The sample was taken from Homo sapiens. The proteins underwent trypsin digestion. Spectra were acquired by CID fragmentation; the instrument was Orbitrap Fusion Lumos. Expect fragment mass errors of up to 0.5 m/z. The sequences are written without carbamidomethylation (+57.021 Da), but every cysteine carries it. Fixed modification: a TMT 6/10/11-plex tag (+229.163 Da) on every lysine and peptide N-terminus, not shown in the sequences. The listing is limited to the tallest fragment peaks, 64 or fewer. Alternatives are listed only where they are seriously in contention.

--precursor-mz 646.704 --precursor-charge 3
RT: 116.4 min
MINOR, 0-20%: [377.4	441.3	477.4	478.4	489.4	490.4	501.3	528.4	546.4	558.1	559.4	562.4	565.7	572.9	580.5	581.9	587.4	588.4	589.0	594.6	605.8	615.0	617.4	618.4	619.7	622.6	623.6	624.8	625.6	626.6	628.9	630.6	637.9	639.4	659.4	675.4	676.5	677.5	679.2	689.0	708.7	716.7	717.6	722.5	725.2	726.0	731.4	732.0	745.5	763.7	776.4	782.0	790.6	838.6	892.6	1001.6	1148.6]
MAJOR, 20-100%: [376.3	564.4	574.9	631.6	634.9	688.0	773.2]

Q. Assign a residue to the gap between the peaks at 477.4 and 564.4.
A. It works out to 87.0, which fits serine (S) (residue mass 87.0).

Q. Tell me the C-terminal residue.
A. K, lysine.

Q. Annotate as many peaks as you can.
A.
- y1, 376.3
- y1 M+1, 377.4
- y2, 477.4
- y2 M+1, 478.4
- y3, 564.4
- b8^2+, 574.9
- y8^2+, 581.9
- b9^2+, 631.6
- y4-18, 659.4
- b4, 675.4
- y4, 677.5
- b10^2+, 688.0
- b11-18^2+, 722.5
- b11^2+, 731.4
- b12-18^2+, 773.2
- b5, 776.4
- b12^2+, 782.0
- y5, 790.6
- b7, 1001.6
- b8, 1148.6

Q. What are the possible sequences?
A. TSEQTPQFLLSTK (99%)

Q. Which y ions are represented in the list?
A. y1, y2, y3, y4, y5 and y8.

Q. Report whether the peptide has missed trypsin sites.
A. There are none.

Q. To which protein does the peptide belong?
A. DNA helicase MCM8 (MCM8, Q9UJA3), residues 48 to 60.

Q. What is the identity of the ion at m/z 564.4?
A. The signal at m/z 564.4 is annotated y3: the last 3 residues (STK), charge 1+.